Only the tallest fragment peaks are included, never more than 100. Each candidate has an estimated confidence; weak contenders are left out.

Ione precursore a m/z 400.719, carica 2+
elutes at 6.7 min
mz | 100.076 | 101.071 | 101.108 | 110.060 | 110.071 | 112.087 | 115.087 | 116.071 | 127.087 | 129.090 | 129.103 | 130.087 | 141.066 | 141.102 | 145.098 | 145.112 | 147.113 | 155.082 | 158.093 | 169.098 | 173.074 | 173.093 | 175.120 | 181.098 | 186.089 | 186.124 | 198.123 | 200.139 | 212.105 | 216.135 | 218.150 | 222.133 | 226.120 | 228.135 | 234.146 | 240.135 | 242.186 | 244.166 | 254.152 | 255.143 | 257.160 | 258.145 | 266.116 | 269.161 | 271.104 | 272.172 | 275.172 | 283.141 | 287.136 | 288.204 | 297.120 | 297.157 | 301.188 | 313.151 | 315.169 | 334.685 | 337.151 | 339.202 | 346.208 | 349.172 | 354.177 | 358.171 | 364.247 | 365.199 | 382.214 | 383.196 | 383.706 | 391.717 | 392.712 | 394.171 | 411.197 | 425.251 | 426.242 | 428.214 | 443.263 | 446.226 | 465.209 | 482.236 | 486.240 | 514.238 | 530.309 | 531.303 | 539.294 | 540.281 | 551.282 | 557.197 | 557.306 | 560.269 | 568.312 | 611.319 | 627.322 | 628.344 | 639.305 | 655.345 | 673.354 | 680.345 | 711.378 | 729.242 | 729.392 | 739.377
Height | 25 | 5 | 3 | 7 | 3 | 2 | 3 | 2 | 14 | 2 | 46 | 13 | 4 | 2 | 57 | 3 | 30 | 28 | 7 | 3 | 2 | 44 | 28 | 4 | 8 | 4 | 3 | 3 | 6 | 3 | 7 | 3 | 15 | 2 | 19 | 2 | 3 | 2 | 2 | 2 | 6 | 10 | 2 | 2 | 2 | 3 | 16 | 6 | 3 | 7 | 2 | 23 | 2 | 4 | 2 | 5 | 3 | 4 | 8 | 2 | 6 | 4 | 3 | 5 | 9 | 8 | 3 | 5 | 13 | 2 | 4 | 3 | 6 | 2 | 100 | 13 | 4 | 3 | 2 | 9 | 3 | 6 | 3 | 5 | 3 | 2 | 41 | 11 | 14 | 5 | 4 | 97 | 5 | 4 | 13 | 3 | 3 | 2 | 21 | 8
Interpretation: ATANPAQK
Match probability: 99%
Modified residues: none; Formula: C33H57N11O12; Theoretical neutral mass: 799.4188 Da; Matched intensity: 65%; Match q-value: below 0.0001; From protein: OstA family protein (Dvul_1507, A0A0H3A8B5); Location: 31-38; Species: Nitratidesulfovibrio vulgaris
Explained peaks: 443.26 is y4 | 628.34 is y6 | 145.10 is a2 | 129.10 is y1-H2O | 173.09 is b2 | 557.31 is y5 | 147.11 is y1 | 155.08 is b2-H2O | 297.16 is PAQ internal | 729.39 is y7 | 275.17 is y2 | 226.12 is b3-H2O | 130.09 is y1-NH3 | 258.15 is y2-NH3 | 346.21 is y3 | 186.09 is AN internal | 158.09 is AN-CO internal | 212.11 is NP internal | 257.16 is y2-H2O | 283.14 is ANP internal | 354.18 is ANPA internal | 540.28 is y5-NH3 | 611.32 is y6-NH3 | 391.72 is precursor-H2O^2+ | 365.20 is y7^2+ | 101.07 is imm. Q | 411.20 is NPAQ internal | 358.17 is b4 | 287.14 is TAN internal | 216.14 is a3 | 711.38 is y7-H2O | 169.10 is PA internal | 101.11 is imm. K | 222.13 is y4^2+ | 425.25 is y4-H2O | 141.10 is PA-CO internal

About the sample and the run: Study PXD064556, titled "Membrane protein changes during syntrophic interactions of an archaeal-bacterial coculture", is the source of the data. The study covers Nitratidesulfovibrio vulgaris str. Hildenborough and Methanococcus maripaludis S2. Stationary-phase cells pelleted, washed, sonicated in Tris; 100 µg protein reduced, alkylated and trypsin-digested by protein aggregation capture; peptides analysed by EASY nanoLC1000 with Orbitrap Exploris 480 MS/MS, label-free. Sample details: material: whole cells; medium: CCMA medium, anaerobic, 37 °C; time: stationary phase. The protease used was trypsin. Note that the data were acquired on Orbitrap Exploris 480 with HCD fragmentation.